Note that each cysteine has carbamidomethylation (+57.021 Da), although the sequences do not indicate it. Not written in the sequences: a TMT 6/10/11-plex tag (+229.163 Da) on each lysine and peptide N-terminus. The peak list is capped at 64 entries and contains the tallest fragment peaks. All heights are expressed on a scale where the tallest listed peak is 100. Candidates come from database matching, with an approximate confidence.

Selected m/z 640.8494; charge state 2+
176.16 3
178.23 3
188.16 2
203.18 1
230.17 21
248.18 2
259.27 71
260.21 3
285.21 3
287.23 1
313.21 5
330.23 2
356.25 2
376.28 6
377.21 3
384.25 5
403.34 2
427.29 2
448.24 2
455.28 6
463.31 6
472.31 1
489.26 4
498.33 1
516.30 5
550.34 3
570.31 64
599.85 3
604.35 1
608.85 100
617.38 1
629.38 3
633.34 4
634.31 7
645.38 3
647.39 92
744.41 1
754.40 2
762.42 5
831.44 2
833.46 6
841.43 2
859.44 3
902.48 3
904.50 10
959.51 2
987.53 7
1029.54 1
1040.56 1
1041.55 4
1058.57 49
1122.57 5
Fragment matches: 608.85 is precursor-CH4SO++, 647.39 is y4+, 570.31 is b4-CH4SO+, 230.17 is tag ion, 904.50 is y7+, 634.31 is b4+, 376.28 is y1+, 463.31 is y2+, 455.28 is b3-CH4SO+, 833.46 is y6+, 762.42 is y5+, 384.25 is b2-CH4SO+, 550.34 is y3+, 377.21 is b1+, 629.38 is y4-H2O+, 448.24 is b2+, 841.43 is b7-CH4SO+, 754.40 is b6-CH4SO+, 744.41 is y5-H2O+
Candidates, best first:
  M(+15.99)AADPSSK - 99%
Modified residues: oxidation on M1
Theoretical neutral mass: 1279.6848 Da
Precursor mass error: -0.4 ppm
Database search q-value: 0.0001
Source protein: Ribosomal RNA small subunit methyltransferase A (rsmA, P37468)
Species: Bacillus subtilis
Observed mass: 1279.684 Da

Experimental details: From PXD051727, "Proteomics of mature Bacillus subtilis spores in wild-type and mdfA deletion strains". The sample originates from Bacillus subtilis PY79. Recorded for this sample: strain: PY79; material: mature spores; extract: high pH reversed-phase peptide fraction; fraction: 3. The peptides result from digestion with trypsin. Instrument for these spectra: Orbitrap Fusion.